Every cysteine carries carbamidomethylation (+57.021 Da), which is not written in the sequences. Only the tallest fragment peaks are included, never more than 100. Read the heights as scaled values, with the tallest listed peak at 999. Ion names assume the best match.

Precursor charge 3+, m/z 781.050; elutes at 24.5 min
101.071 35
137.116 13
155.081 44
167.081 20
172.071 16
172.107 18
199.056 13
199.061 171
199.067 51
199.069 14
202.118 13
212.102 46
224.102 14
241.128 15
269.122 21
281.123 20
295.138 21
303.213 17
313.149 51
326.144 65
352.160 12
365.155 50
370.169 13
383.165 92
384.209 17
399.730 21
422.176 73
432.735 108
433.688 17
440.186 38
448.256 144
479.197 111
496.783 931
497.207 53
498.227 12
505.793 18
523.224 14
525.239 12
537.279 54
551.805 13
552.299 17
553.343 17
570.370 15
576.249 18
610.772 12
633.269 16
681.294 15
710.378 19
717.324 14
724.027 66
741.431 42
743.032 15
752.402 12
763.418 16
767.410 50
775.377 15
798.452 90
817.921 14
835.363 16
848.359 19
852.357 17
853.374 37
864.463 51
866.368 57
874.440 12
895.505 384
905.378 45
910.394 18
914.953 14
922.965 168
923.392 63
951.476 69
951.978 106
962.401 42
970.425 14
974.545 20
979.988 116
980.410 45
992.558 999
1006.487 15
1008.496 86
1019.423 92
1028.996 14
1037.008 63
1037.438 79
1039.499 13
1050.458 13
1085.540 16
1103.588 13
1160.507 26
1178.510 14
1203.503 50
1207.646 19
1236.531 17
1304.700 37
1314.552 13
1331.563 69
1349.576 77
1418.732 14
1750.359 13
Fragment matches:
* 101.071 = imm. Q
* 155.081 = internal GP
* 172.071 = b_3
* 212.102 = internal GGP
* 241.128 = a_4
* 269.122 = b_4
* 295.138 = internal PSQ-H2O
* 303.213 = y_2
* 313.149 = internal PSQ
* 326.144 = b_5
* 365.155 = b_6-H2O
* 370.169 = internal GPSQ
* 383.165 = b_6
* 399.730 = y_9++
* 422.176 = b_7-H2O
* 440.186 = b_7
* 448.256 = y_10++
* 479.197 = b_8-H2O
* 496.783 = y_11++
* 497.207 = b_8
* 552.299 = y_12-NH3++
* 553.343 = y_5-NH3
* 570.370 = y_5
* 576.249 = b_9-H2O
* 633.269 = b_10-H2O
* 724.027 = y_27+++
* 741.431 = y_8
* 743.032 = y_28+++
* 775.377 = prec-NH3+++
* 798.452 = y_9
* 852.357 = b_13
* 874.440 = y_21++
* 895.505 = y_10
* 905.378 = b_14-H2O
* 922.965 = y_22++
* 923.392 = b_14
* 951.476 = y_23++
* 951.978 = y_23++ 13C
* 962.401 = b_15-H2O
* 979.988 = y_24++
* 980.410 = b_15
* 992.558 = y_11
* 1008.496 = y_25++
* 1019.423 = b_16-H2O
* 1037.008 = y_26++
* 1037.438 = b_16
* 1085.540 = y_27++
* 1103.588 = y_12-NH3
* 1203.503 = b_18-H2O
* 1207.646 = y_13
* 1304.700 = y_14
* 1331.563 = b_19-H2O
* 1349.576 = b_19
* 1418.732 = y_16
ID: GGGPGGGGPGGGSAGGPSQPPGGGGPGIRK, secure, 99%
Elemental formula: C96H153N35O34
Calculated monoisotopic mass: 2340.1319 Da
Explained intensity: 81%
Bonds covered: 19 of 29
Organism: Homo sapiens
Neutral mass: 2340.128 Da
Residues the ladder does not order: G10-S13, S18-Q19, P26-I28, R29-K30

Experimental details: The sample was taken from Homo sapiens. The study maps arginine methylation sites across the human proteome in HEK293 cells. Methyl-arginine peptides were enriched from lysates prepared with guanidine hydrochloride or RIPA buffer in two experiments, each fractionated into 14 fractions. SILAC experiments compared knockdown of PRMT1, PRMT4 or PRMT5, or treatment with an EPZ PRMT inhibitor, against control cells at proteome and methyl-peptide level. Sample conditions: strain: HEK293; material: cells; method: SILAC labelling; fraction: 09. Fragmentation mode: HCD.